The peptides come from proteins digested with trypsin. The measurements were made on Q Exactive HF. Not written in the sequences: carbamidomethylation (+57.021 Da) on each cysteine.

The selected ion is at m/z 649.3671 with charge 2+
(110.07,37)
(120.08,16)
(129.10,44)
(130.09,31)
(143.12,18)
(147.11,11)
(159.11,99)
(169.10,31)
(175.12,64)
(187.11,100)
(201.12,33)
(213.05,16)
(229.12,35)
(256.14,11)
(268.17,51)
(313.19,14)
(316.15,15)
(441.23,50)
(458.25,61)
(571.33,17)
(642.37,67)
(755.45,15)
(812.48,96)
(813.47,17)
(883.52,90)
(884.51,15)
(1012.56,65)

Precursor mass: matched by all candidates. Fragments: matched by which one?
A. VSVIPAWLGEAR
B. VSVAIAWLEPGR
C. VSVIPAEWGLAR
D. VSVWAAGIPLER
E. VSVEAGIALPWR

E: VSVEAGIALPWR. Matched fragment ions of the b and y series: 3 for A, 4 for B, 3 for C, 4 for D and 9 for E.

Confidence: 99%
Marked peaks: 175.12 is y1 | 458.25 is y3 | 571.33 is y4 | 642.37 is y5 | 755.45 is y6 | 812.48 is y7 | 883.52 is y8 | 1012.56 is y9 | 187.11 is b2 | 441.23 is y3-NH3 | 169.10 is b2-H2O | 268.17 is b3-H2O | 159.11 is a2 | 201.12 is int VE-CO | 229.12 is int VE | 313.19 is int AGIA | 316.15 is int SVE